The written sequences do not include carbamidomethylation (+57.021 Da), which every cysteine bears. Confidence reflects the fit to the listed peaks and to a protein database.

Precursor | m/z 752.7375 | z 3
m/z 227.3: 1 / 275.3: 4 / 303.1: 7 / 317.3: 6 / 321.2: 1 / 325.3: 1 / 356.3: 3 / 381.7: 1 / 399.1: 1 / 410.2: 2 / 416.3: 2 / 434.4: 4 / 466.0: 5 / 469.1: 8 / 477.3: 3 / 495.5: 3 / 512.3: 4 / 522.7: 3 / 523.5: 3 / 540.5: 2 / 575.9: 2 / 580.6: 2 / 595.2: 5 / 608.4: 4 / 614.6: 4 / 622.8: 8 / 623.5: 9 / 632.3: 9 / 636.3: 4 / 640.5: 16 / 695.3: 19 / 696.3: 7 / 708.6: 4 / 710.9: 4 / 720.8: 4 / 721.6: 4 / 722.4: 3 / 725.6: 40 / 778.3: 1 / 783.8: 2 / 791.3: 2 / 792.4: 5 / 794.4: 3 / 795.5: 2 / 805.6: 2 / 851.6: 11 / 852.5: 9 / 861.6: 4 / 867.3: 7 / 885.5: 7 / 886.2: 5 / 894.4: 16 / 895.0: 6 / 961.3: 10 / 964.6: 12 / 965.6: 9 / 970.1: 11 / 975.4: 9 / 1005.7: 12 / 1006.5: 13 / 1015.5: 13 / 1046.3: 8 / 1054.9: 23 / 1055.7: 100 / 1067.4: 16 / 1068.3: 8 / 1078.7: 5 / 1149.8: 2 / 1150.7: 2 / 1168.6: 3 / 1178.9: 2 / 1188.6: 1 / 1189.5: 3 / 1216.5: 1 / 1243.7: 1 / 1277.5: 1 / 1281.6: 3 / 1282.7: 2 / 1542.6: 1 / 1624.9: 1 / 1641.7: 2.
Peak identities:
ion	m/z
b_20++	1055.7
y_13++	695.3
y_17++	894.4
b_10	1067.4
y_19++	1015.5
b_19++	1005.7
b_18++	970.1
b_18-H2O++	961.3
y_6	632.3
y_9	975.4
b_4	469.1
b_10 isotope	1068.3
y_17-H2O++	885.5
b_8	867.3
y_11++	595.2
y_11	1189.5
b_12	1281.6
b_11	1168.6
b_3	356.3
b_11-H2O++	575.9
b_12 isotope	1282.7
y_4	416.3
Proposed peptide: LLEIPSDVTVTLNDNN[Deamidated]TVAVK, probable; else LLEIPSDVTVTLNDN[Deamidated]NTVAVK, unlikely
Modifications: deamidation on N16; Molecular formula: C98H166N24O36; Precursor error: +0.4 ppm; Explained intensity: 47%; Cleavages seen: 12 of 20; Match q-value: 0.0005; From protein: Large ribosomal subunit protein uL6 (rplF, P46898); Species: Bacillus subtilis; Observed mass: 2255.191 Da; Residues the ladder does not order: P5-V8, T9-V10, N13-N15, N16-T17

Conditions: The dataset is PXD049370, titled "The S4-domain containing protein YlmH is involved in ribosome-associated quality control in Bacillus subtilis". Species: Bacillus subtilis subsp. subtilis str. 168. Sample details: strain: 168; material: cells; medium: LB; extract: anti-FLAG affinity pull-down, in-gel tryptic digest. The digestion used trypsin. MS instrument: Q Exactive Plus. Fragment tolerance: 0.5 m/z.